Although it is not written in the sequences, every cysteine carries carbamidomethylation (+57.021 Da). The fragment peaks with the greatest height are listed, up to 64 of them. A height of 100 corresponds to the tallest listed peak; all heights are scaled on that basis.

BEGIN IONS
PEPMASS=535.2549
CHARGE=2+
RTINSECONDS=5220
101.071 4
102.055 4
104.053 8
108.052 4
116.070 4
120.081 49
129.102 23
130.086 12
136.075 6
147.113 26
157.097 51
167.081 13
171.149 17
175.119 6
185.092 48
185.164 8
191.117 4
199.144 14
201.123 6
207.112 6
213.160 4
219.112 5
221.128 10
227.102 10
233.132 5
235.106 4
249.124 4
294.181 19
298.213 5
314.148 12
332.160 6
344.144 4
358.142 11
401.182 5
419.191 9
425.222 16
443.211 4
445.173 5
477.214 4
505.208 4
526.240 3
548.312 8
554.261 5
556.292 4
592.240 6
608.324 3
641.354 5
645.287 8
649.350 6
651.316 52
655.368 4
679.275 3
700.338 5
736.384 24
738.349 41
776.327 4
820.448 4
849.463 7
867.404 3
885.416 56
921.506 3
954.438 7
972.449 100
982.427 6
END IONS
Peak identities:
imm(E) 102.055
imm(M) 104.053
imm(F) 120.081
y1-H2O 129.102
y1-NH3 130.086
y1 147.113
a2 157.097
b2-H2O 167.081
b2 185.092
int. SF-CO 207.112
int. PE 227.102
int. SF 235.106
y2 294.181
b3-H2O 314.148
b3 332.160
int. PEM 358.142
b4-H2O 401.182
b4 419.191
y3 425.222
y7 2+ 443.211
int. SPEM 445.173
int. PEMF 505.208
y4 554.261
b6 645.287
y5 651.316
y6 738.349
b7 776.327
y7-H2O 867.404
y7 885.416
y8-H2O 954.438
y8 972.449
Putative IDs:
1) PSFSPEMFK, probability 0.99
Modifications: none
Mass error: +0.2 ppm
Bond coverage: 8 of 8
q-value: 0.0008
Cleavage: one end was not made by the enzyme
Order not fixed by the main ion series: none

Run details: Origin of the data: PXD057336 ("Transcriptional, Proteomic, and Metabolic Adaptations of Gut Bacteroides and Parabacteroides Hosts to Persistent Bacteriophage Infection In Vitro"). The enzyme used for digestion was trypsin. Instrument: Orbitrap Exploris 480, HCD.